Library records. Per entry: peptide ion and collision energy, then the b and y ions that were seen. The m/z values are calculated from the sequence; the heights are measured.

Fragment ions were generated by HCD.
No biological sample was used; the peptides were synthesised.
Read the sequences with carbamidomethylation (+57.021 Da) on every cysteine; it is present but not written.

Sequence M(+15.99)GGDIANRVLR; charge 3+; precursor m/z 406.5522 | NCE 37
(175.119 869) <y1>
(205.064 30) <b2>
(272.190 30) <y4^2>
(288.203 180) <y2>
(329.211 150) <y5^2>
(364.730 999) <y6^2>
(377.113 20) <b4>
(387.271 190) <y3>
(421.272 839) <y7^2>
(478.785 140) <y8^2>
(507.296 150) <y9^2>
(535.807 310) <y10^2>
(728.453 30) <y6>

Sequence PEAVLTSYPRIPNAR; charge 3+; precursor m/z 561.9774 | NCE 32
(175.119 30) <y1>
(227.103 200) <b2>
(298.140 140) <b3>
(397.208 40) <b4>
(412.248 20) <y7^2>
(457.252 20) <y4>
(493.780 20) <y8^2>
(537.296 40) <y9^2>
(570.336 10) <y5>
(587.820 170) <y10^2>
(644.362 430) <y11^2>
(693.896 290) <y12^2>
(729.415 999) <y13^2>
(793.936 619) <y14^2>

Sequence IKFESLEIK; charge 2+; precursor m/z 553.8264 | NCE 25
(147.113 50) <y1>
(242.186 280) <b2>
(260.197 130) <y2>
(389.255 40) <b3>
(497.284 390) <y8^2>
(518.297 20) <b4>
(589.356 60) <y5>
(718.398 120) <y6>
(847.456 90) <b7>
(865.467 999) <y7>
(960.540 40) <b8>
(993.562 40) <y8>